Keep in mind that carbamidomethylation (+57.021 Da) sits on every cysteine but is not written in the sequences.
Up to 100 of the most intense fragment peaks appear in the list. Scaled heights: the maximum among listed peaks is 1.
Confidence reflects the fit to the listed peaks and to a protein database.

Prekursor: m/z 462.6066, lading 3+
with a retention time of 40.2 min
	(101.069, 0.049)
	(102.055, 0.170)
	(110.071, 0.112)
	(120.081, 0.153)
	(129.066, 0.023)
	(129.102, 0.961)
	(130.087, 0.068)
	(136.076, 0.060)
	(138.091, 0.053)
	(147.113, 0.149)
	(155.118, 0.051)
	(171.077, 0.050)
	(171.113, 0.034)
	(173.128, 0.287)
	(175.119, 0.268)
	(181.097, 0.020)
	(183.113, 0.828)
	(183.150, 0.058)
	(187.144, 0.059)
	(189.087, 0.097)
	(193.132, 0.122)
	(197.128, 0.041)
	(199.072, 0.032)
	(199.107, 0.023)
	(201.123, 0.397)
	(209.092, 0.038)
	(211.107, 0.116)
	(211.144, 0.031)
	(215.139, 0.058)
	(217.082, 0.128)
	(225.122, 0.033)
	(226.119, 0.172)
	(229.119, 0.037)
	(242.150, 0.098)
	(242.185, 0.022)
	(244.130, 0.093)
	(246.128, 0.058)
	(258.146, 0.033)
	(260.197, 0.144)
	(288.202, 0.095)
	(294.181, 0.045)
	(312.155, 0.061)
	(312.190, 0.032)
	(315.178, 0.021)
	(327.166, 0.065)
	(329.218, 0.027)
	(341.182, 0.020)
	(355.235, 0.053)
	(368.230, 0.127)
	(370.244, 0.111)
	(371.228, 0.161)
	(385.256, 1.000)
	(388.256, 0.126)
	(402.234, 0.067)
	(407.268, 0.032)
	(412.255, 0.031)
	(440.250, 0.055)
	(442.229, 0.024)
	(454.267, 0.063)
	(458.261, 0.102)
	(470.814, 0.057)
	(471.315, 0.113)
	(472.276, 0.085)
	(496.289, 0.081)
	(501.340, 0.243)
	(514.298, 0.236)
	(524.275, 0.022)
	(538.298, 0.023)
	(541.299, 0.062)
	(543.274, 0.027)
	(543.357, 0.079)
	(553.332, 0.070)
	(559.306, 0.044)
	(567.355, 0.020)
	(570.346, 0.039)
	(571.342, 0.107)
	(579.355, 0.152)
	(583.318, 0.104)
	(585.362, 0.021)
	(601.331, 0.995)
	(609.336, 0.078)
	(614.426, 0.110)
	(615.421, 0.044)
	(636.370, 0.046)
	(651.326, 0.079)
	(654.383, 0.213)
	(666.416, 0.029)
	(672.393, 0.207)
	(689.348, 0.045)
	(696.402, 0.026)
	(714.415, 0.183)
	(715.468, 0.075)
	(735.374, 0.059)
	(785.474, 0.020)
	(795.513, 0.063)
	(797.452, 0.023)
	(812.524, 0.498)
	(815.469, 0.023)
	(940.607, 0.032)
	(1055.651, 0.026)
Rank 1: SLKEITLSEPIR
Confidence in the match: confident
Molecular formula: C61H108N16O20
Calculated mass: 1384.7926 Da
Precursor mass error: +3.9 ppm
Matched intensity: 55%
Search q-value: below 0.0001
From protein: RNA cytidine acetyltransferase (NAT10, A0A8S9A2K8)
Location: 467-478
Taxon: Sordaria macrospora
Observed mass: 1384.798 Da
Marked peaks: 385.26 = y_3, 601.33 = y_5, 183.11 = b_2-18, 201.12 = b_2, 173.13 = a_2, 175.12 = y_1, 514.30 = y_4, 654.38 = b_6-18, 672.39 = b_6, 714.42 = y_6, 102.06 = imm(E), 371.23 = internal LKE, 217.08 = internal SE, 368.23 = y_3-17, 193.13 = y_3^2, 571.34 = b_5, 583.32 = y_5-18, 458.26 = b_4, 189.09 = internal SE-28, 288.20 = y_2, 472.28 = internal KEIT, 496.29 = y_4-18, 553.33 = b_5-18, 187.14 = internal IT-28, 183.15 = internal PI-28, 215.14 = internal IT, 440.25 = b_4-18, 197.13 = internal IT-18, 258.15 = internal KE, 199.07 = internal SE-18, 312.19 = b_3-17, 211.14 = internal PI, 329.22 = b_3, 696.40 = y_6-18, 815.47 = y_7, 797.45 = y_7-18, 242.19 = internal LK, 785.47 = b_7
Probable second peptide in the scan: EVTDKPTLIQLK (3+, m/z 462.27): 147.11 = y_1, 229.12 = b_2, 260.20 = y_2, 388.26 = y_3, 501.34 = y_4, 614.43 = y_5, 715.47 = y_6, 812.52 = y_7, 1055.65 = y_9

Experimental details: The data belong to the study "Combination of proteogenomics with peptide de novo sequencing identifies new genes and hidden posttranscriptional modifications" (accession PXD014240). Taxonomy: Sordaria macrospora. Sample details: strain: R19027 (wild type); genotype: wild type; genome: PRJNA391581; material: mycelium; time: 7 days; medium: BMM liquid medium; method: trypsin digestion, pH 8. Cleaved with trypsin.